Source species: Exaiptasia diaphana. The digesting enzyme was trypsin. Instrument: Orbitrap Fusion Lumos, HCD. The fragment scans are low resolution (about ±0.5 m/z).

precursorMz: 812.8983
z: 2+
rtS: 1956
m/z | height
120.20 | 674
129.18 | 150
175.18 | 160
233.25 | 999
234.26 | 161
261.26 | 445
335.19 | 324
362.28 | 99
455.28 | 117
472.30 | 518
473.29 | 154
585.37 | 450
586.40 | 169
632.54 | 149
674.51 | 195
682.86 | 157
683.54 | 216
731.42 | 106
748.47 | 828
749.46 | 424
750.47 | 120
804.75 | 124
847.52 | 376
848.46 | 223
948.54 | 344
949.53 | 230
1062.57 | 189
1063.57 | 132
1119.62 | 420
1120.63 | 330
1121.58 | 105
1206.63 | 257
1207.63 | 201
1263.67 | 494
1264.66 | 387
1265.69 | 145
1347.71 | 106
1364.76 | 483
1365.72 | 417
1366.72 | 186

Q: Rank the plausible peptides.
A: FLTGSGNTVYLHC[Carbamidomethyl]R [very high, 99%]

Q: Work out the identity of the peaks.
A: 175.18 y1 | 233.25 a2 | 261.26 b2 | 335.19 y2 | 362.28 b3 | 455.28 y3-NH3 | 472.30 y3 | 473.29 y3 M+1 | 585.37 y4 | 586.40 y4 M+1 | 632.54 y11^2 | 682.86 y12^2 | 731.42 y5-NH3 | 748.47 y5 | 749.46 y5 M+1 | 804.75 prec-NH3^2 | 847.52 y6 | 848.46 y6 M+1 | 948.54 y7 | 949.53 y7 M+1 | 1062.57 y8 | 1063.57 y8 M+1 | 1119.62 y9 | 1120.63 y9 M+1 | 1206.63 y10 | 1207.63 y10 M+1 | 1263.67 y11 | 1264.66 y11 M+1 | 1347.71 y12-NH3 | 1364.76 y12 | 1365.72 y12 M+1

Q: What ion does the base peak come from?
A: The identity of the m/z 233.25 peak is a2: the first 2 residues (FL), charge 1+, minus CO.

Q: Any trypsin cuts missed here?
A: None were missed.